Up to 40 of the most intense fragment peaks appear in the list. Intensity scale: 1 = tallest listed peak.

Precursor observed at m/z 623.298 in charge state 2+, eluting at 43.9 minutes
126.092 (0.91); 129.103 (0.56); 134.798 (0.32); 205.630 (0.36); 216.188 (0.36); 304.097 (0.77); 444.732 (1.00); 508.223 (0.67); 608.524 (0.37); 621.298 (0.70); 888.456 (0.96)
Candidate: QDNPK[+42.0106]LDSMR
P(correct): 0.90
Mods: acetylation on K5; Elemental formula: C50H84N16O19S; Calculated monoisotopic mass: 1244.5819 Da; Share of listed intensity explained: 61%; Bond coverage: 3 of 9; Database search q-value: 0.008; Source protein: Serine/threonine-protein phosphatase 4 regulatory subunit 3A (Ppp4r3a, Q6P2K6); Protein positions: 638-647; Species: Mus musculus; Precursor neutral mass: 1244.581 Da; Stretches of unproven order: Q1-N3, P4-K5, D7-R10
What each peak is:
mz,ion
126.092,immonium K(ac)-17
444.732,y7^2
508.223,y4
621.298,y5
888.456,y7

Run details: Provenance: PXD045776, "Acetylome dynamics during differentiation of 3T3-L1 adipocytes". The specimen is from Mus musculus. Sample details: strain: 3T3-L1; material: differentiating adipocyte cells; extract: acetyl-lysine peptide immunoaffinity enrichment. The proteins underwent trypsin digestion. Note that the instrument was Q Exactive HF.